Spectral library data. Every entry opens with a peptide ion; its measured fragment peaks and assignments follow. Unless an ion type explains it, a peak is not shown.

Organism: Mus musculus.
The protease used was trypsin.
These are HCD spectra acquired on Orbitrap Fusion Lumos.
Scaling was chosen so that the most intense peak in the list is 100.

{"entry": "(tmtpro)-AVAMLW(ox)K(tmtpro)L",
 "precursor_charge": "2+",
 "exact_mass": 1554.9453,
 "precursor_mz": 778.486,
 "mz": [305.215, 348.258, 376.251, 475.318, 546.358, 564.405, 677.397, 712.935, 766.479, 790.480, 879.560, 992.557, 1010.611, 1081.641, 1180.705],
 "ab": [100, 25, 71, 63, 48, 36, 76, 22, 45, 53, 29, 27, 23, 31, 16],
 "annotation": ["cleaved tag", "a1", "b1", "b2", "b3", "y2", "b4", "b7^2", "y3", "b5", "y4", "b6", "y5", "y6", "y7"]}
Assignment confidence: 0.90

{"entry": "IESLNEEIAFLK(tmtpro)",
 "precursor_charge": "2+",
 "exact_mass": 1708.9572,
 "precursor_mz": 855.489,
 "mz": [120.081, 173.128, 183.113, 199.071, 201.123, 215.139, 216.098, 217.082, 226.082, 228.134, 243.134, 244.093, 259.094, 305.215, 312.156, 315.167, 330.166, 354.166, 355.125, 357.178, 372.177, 373.136, 444.209, 451.321, 486.220, 540.269, 564.405, 711.473, 782.510, 895.597, 1024.636, 1153.680, 1267.723],
 "ab": [9, 6, 9, 6, 8, 20, 7, 6, 7, 12, 47, 26, 11, 20, 37, 8, 27, 7, 9, 7, 6, 30, 12, 100, 8, 8, 71, 67, 86, 32, 16, 7, 5],
 "annotation": ["imm. F", "internal SL-CO", "internal SL-H2O", "internal ES-H2O", "internal SL", "a2", "internal NE-CO", "internal ES", "internal NE-H2O", "internal LN", "b2", "internal NE", "internal EE", "cleaved tag", "b3-H2O", "internal SLN", "b3", "internal EEI-H2O", "internal NEE-H2O", "internal LNE", "internal EEI", "internal NEE", "internal ESLN", "y1", "internal LNEE", "b5-NH3", "y2", "y3", "y4", "y5", "y6", "y7", "y8"]}
Assignment confidence: 0.99

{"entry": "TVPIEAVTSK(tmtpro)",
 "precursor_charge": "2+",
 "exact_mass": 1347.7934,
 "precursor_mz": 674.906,
 "mz": [173.129, 183.149, 201.087, 201.124, 211.144, 243.135, 280.166, 298.177, 300.156, 305.216, 314.172, 340.187, 401.205, 411.225, 451.321, 510.294, 520.343, 522.291, 538.353, 540.302, 565.842, 574.847, 593.335, 611.341, 621.390, 639.401, 720.457, 738.469, 809.507, 920.534, 938.550, 1051.633, 1148.682],
 "ab": [17, 64, 5, 7, 41, 3, 2, 3, 2, 7, 5, 45, 2, 55, 36, 9, 2, 3, 45, 2, 2, 4, 7, 3, 4, 100, 2, 40, 32, 7, 34, 5, 6],
 "annotation": ["a2", "internal PI-CO", "internal EA", "b2", "internal PI", "internal IE", "b3-H2O", "b3", "internal EAV", "cleaved tag", "internal IEA", "internal PIE", "internal EAVT", "internal PIEA", "y1", "internal PIEAV", "y2-H2O", "b5-H2O", "y2", "b5", "y8-H2O^2", "y8^2", "b6-H2O", "b6", "y3-H2O", "y3", "y4-H2O", "y4", "y5", "y6-H2O", "y6", "y7", "y8"]}
Assignment confidence: 0.99